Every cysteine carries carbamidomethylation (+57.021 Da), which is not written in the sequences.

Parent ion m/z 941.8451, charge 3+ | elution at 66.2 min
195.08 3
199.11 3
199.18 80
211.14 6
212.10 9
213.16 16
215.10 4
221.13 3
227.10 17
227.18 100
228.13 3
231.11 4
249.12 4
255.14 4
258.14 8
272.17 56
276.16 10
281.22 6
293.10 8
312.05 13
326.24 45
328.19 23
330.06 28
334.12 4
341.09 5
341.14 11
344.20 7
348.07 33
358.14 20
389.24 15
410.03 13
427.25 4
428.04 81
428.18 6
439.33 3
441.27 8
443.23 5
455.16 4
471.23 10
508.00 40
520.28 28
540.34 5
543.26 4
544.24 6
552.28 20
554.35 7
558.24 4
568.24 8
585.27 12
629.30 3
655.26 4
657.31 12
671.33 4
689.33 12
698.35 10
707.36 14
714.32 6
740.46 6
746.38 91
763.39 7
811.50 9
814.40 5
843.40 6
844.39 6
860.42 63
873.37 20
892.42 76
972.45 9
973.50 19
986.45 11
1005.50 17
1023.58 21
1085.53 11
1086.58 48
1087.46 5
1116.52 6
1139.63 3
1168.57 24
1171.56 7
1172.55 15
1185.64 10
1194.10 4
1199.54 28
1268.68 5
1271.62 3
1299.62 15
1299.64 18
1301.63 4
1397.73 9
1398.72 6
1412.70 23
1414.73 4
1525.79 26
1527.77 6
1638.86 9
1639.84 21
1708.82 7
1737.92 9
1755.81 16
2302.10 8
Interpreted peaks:
276.16 → y2 +EK
389.24 → y3 +L
520.28 → y4 +M
746.38 → y6 +PE
860.42 → y7 +N
973.50 → y8 +I
1086.58 → y9 +L
1185.64 → y10 +V
227.18 → b2 +II
326.24 → b3 +V
439.33 → b4 +I
554.35 → b5 +D
740.46 → b7 +VS
1139.63 → b10 +ENR
1268.68 → b11 +E
1397.73 → b12 +E
1525.79 → b13 +Q
763.39 → b13(2+)
1638.86 → b14 +L
1737.92 → b15 +V
258.14 → y2-H2O
843.40 → y7-NH3
199.18 → a2
328.19 → internal-VID
341.14 → internal-NPE
358.14 → internal-PEM
427.25 → internal-VIDV
441.27 → internal-IVID
471.23 → internal-PEML
Peptide: IIVIDVSENREEQLVLINPEMLEK
Match probability: 99%
Theoretical neutral mass: 2822.5099 Da
Matched intensity: 43%
Cleavages seen: 17 of 23

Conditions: The enzyme used for digestion was trypsin.